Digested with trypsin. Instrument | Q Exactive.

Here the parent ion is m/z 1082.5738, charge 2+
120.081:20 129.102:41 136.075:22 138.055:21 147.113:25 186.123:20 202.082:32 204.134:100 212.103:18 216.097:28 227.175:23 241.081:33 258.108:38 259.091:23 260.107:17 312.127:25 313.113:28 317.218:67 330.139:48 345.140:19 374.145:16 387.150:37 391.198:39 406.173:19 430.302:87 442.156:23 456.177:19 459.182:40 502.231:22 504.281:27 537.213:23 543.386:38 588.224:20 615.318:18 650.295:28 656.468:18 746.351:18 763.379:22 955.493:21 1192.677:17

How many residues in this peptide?
It contains 19 residues.

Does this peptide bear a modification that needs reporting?
None.

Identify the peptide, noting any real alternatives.
NSQEELSAIMQNYLILLGK
Confidence in the match: 99%

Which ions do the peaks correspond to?
y2 (204.134); y4 (430.302); y3 (317.218); b3 (330.139); y1-H2O (129.102); b4 (459.182); internal-NYL (391.198); internal-QE (258.108); y5 (543.386); internal-QEE (387.150); internal-EE-H2O (241.081); b2 (202.082); internal-SQ (216.097); b3-NH3 (313.113); internal-NYLI (504.281); y1 (147.113); b3-H2O (312.127); internal-MQNY (537.213); internal-EE (259.091); b4-NH3 (442.156); internal-LI (227.175); Imm-Y (136.075); b5 (588.224); y2-H2O (186.123); internal-SQE (345.140); internal-QNY (406.173); y6 (656.468); y10 (1192.677); internal-MQ (260.107)

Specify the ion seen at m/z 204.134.
For m/z 204.134, the assignment is y2: the last 2 residues (GK), charge 1+.

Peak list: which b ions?
b2, b3, b4 and b5.

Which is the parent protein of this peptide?
Membrane protein, putative (TDE_0469, Q73QH4), residues 634 to 652.